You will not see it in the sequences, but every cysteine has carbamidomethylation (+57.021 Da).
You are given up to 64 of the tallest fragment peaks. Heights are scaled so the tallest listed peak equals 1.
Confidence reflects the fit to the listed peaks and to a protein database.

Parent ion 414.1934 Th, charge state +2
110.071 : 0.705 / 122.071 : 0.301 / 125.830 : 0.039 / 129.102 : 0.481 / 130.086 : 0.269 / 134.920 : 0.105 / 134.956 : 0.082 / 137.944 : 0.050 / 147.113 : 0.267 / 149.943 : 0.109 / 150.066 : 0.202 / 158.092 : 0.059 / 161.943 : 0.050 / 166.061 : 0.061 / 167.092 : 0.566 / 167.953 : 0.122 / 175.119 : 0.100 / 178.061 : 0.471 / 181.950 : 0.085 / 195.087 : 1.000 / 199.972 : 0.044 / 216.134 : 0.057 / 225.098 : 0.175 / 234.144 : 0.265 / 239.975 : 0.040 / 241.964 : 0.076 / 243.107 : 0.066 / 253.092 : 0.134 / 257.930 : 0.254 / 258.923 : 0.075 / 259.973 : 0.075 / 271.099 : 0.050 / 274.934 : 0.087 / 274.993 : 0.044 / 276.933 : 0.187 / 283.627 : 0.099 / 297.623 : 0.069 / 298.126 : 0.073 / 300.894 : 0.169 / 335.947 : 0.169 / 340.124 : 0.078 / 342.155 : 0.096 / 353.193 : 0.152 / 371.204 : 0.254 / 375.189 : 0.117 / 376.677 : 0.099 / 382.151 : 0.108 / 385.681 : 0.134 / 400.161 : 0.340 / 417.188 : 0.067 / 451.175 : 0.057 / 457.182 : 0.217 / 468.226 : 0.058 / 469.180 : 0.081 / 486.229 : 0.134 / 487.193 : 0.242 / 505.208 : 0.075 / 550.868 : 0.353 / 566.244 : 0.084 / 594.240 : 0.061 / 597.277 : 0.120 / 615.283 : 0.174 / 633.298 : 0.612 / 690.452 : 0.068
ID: GHFDHSK, near certain, 99%
Modified residues: none
Theoretical neutral mass: 826.3722 Da
Precursor mass error: +0.1 ppm
Intensity explained: 60%
Species: Mus musculus
Neutral mass: 826.372 Da
Residues whose order the peaks leave open: none
Marked peaks:
- 110.071: imm(H)
- 129.102: y1-H2O
- 130.086: y1-NH3
- 147.113: y1
- 167.092: a2
- 195.087: b2
- 216.134: y2-H2O
- 225.098: int(HS)
- 234.144: y2
- 253.092: int(DH)
- 297.623: b5^2+
- 340.124: int(DHS)
- 342.155: b3
- 353.193: y3-H2O
- 371.204: y3
- 376.677: y6-H2O^2+
- 385.681: y6^2+
- 400.161: int(HFD)
- 457.182: b4
- 486.229: y4
- 487.193: int(FDHS)
- 566.244: a5
- 594.240: b5
- 615.283: y5-H2O
- 633.298: y5

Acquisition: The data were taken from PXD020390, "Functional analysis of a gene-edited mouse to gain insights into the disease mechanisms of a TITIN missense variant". Sample from Mus musculus. The sample: material: heart. The sample was digested using trypsin. Source instrument: Q Exactive.